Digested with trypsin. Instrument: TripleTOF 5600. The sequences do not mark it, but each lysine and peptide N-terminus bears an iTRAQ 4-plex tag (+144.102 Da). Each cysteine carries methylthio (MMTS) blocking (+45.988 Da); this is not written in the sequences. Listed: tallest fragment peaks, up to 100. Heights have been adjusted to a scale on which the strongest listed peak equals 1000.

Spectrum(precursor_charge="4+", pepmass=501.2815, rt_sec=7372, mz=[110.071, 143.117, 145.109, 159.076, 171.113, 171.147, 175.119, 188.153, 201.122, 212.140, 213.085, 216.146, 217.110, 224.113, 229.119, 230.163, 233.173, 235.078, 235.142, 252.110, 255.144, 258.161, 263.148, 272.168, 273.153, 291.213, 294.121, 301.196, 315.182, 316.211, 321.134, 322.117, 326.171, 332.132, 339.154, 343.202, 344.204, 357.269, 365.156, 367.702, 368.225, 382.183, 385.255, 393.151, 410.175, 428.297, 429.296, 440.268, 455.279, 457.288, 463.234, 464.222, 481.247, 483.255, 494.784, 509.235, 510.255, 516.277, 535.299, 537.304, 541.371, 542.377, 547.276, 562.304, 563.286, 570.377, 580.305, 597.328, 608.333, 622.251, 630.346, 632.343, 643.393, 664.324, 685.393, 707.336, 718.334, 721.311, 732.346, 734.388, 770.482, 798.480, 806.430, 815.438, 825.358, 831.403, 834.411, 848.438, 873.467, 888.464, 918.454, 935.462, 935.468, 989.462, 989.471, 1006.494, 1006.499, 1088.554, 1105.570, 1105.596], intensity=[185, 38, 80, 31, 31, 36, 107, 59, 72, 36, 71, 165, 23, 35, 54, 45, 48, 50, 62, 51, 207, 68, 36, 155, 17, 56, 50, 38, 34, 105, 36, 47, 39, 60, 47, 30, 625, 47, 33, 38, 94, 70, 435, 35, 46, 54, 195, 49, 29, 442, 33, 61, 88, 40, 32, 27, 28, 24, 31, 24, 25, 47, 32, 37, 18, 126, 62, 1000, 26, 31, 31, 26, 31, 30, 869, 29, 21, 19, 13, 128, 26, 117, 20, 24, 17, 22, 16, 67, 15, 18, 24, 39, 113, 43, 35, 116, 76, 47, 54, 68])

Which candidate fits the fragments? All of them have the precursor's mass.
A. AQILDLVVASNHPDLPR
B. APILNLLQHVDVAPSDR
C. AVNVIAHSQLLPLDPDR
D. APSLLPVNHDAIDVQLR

The answer is A. b and y ions with a match: 16 for A, 2 for B, 2 for C and 4 for D.

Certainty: 99%
Assigned peaks: 110.071 is immonium H, 143.117 is internal VA-CO, 145.109 is tag ion, 159.076 is internal AS, 171.113 is internal VA, 175.119 is y1, 188.153 is a1, 201.122 is internal LD-CO, 213.085 is internal PD, 216.146 is b1, 224.113 is internal NH-CO, 229.119 is internal LD, 252.110 is internal NH, 255.144 is y2-NH3, 272.168 is y2, 316.211 is a2, 326.171 is internal PDL, 344.204 is b2, 367.702 is y6++, 368.225 is y3-NH3, 385.255 is y3, 410.175 is internal ASNH, 429.296 is a3, 440.268 is b3-NH3, 457.288 is b3, 483.255 is y4-NH3, 542.377 is a4, 570.377 is b4, 580.305 is y5-NH3, 597.328 is y5, 685.393 is b5, 734.388 is y6, 770.482 is a6, 798.480 is b6, 831.403 is y7-NH3, 848.438 is y7, 918.454 is y8-NH3, 935.468 is y8, 989.471 is y9-NH3, 1006.499 is y9, 1088.554 is y10-NH3, 1105.570 is y10